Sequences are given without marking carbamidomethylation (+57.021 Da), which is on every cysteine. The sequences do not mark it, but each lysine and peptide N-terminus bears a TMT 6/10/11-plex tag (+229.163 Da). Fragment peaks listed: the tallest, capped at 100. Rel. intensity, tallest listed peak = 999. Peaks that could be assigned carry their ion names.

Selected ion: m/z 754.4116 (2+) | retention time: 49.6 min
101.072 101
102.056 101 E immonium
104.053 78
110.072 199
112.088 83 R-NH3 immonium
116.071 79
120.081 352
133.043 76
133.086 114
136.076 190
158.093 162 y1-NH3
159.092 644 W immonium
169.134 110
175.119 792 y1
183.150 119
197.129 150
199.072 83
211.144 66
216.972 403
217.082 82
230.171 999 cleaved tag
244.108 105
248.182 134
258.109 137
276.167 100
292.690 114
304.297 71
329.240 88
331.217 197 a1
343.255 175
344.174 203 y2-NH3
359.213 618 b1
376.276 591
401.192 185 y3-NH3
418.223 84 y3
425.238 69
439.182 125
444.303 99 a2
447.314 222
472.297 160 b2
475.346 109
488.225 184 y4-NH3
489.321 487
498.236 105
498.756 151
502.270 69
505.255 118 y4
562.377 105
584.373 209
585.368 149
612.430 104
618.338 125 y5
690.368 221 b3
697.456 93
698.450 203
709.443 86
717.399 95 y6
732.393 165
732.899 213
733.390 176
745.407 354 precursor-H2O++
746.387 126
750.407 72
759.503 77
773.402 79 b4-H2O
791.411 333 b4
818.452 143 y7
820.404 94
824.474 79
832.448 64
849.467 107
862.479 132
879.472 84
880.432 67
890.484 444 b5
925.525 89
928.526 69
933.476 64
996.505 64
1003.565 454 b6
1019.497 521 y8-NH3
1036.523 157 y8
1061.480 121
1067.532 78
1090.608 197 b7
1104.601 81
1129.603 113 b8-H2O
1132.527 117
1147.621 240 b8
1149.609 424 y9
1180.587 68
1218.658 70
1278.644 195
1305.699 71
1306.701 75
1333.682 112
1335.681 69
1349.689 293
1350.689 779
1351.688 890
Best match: ELW(+31.99)TVLSGWR
Certainty: probable, 90%
Alternatives: none close
Monoisotopic mass: 1506.8034 Da
Matched intensity: 44%
Bonds covered: 9 of 9
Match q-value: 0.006
Protein: Sorcin (Sri, A0ABK0LNI2)
Position in protein: 137-146
Precursor neutral mass: 1506.809 Da

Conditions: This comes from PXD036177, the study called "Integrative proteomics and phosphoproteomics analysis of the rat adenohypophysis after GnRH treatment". The sample was obtained from Rattus norvegicus. Recorded for this sample: material: adenohypophysis; multiplexed conditions: negative control and GnRH (gonadorelin) treated. The peptides result from digestion with trypsin. How were the spectra acquired? On Q Exactive HF, using HCD.